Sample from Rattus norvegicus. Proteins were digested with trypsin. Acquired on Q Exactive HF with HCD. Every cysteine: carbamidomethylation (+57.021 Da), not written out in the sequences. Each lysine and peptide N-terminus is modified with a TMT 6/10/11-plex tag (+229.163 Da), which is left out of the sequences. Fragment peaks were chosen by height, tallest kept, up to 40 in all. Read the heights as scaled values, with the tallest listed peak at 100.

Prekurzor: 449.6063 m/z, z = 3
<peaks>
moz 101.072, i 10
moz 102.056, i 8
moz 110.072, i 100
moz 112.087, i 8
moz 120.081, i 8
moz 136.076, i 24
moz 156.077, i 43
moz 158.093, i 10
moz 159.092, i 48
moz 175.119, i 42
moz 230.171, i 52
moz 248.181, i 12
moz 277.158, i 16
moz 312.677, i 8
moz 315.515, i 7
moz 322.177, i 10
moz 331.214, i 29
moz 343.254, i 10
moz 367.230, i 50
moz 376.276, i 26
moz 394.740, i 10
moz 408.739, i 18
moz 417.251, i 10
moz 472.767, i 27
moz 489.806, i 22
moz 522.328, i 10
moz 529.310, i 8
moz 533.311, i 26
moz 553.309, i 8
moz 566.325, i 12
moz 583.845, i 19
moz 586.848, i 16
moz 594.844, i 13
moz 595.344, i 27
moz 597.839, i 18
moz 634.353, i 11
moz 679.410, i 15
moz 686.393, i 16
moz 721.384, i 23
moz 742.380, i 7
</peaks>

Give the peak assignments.
- y1 +R, 175.119
- y3^2 +KE, 331.214
- b1 +L, 343.254
- b4 +VED, 686.393
- b5^2 +K, 522.328
- b6^2 +E, 586.848
- y1-17, 158.093
- imm(E), 102.056
- imm(R-17), 112.087
- whole tag, 230.171

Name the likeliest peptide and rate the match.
{"LVEDKER": 0.95}

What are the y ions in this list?
y1 and y3.

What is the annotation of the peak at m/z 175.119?
That peak, m/z 175.119, is y1: the last residue (R), charge 1+.